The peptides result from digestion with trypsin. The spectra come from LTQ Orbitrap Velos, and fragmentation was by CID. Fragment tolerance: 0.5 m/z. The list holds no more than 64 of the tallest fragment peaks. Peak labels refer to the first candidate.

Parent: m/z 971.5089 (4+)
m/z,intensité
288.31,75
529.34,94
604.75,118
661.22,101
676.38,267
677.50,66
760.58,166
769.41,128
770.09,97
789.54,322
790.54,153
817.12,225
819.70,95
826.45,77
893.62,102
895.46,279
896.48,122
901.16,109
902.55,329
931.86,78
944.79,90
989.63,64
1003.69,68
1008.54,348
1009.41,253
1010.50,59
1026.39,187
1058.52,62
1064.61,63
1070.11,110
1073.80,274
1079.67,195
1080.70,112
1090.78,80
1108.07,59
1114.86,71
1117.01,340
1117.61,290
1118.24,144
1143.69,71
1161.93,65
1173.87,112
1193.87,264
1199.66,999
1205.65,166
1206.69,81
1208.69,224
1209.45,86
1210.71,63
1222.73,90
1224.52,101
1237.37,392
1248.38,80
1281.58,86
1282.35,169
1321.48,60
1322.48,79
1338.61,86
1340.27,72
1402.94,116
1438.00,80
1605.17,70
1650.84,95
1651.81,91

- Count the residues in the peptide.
  Number of residues: 29.

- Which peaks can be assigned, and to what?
  288.31 = y2, 529.34 = y4, 676.38 = y5, 677.50 = y5 M+1, 769.41 = b12++, 789.54 = y6, 790.54 = y6 M+1, 819.70 = y11++, 895.46 = b6, 896.48 = b6 M+1, 901.16 = y12++, 902.55 = y7, 944.79 = y13++, 989.63 = b16-H2O++, 1003.69 = y8, 1008.54 = b7, 1009.41 = b7 M+1, 1064.61 = y15-H2O++, 1073.80 = y15++, 1079.67 = b8, 1080.70 = b8 M+1, 1090.78 = y9, 1108.07 = y16-H2O++, 1117.01 = y16++, 1173.87 = y17++, 1205.65 = y10, 1206.69 = y10 M+1, 1208.69 = b9, 1224.52 = y18++, 1281.58 = y19++, 1338.61 = y20++, 1402.94 = y21++, 1650.84 = b13, 1651.81 = b13 M+1

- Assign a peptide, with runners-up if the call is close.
  [iTRAQ8plex]-AAFDDAIAELDTLSEESYK[iTRAQ8plex]DSTLIM[Oxidation]QLLR
Reliability: secure

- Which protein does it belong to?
  14-3-3 protein epsilon (Ywhae, P62260, Rattus norvegicus), residues 197 to 225.